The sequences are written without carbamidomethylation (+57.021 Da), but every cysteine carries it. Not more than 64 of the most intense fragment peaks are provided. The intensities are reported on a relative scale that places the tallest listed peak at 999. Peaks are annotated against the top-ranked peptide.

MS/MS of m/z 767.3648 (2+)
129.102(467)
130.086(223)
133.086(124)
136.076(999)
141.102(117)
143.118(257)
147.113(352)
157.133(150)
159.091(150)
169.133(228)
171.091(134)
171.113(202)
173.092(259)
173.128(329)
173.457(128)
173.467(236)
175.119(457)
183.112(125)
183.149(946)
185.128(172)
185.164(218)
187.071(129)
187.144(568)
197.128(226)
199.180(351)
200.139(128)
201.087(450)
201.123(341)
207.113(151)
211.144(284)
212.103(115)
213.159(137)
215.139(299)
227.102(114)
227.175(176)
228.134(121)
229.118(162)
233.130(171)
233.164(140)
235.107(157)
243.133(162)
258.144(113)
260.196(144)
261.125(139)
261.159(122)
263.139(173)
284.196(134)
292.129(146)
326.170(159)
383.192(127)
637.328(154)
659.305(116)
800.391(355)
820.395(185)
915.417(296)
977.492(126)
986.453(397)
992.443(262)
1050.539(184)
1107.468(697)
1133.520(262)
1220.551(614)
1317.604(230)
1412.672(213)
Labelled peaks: 175.119 (y1); 637.328 (y5); 800.391 (y6); 915.417 (y7); 986.453 (y8); 1133.520 (y9); 1220.551 (y10); 201.087 (b2); 383.192 (b4-H2O); 173.092 (a2); 136.076 (immonium Y)
Candidate: AELSFADYGEYLR (prob. 0.99)
Modified residues: none; Monoisotopic mass: 1532.7147 Da; Precursor mass error: +0.2 ppm; Matched intensity: 27%; Cleavages seen: 8 of 12; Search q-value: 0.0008; Observed mass: 1532.715 Da; Order taken from the database: A1-E2, G9-L12
Further peaks fit a co-eluting peptide: TIPIDGDFFSYTR, charge 2, m/z 766.37; its peaks: 215.139 (b2); 820.395 (y6); 992.443 (y8); 1107.468 (y9); 1317.604 (y11)

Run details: The protease used was trypsin. Which instrument and fragmentation? Orbitrap Fusion and HCD.